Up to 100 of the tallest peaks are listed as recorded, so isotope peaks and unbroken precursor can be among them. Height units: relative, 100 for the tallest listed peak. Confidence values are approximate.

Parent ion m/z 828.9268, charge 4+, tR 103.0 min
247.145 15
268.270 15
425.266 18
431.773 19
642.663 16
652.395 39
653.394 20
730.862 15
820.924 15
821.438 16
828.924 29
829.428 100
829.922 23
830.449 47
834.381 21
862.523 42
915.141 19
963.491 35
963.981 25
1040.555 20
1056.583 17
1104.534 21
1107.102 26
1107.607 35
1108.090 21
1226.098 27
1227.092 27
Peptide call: KFILREDPAYLHYYDPAGGEDPLGAVHLR
Match confidence: possible
Precursor neutral mass: 3311.678 Da
Peak assignments:
425.27	y3
431.77	y8++
652.40	y6
653.39	y6 isotope
963.49	b26+++
1226.10	b21++

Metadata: The sample under study is from Mus musculus. Peptides were produced with trypsin as the protease. MS/MS on Orbitrap Exploris 480, fragmentation by HCD.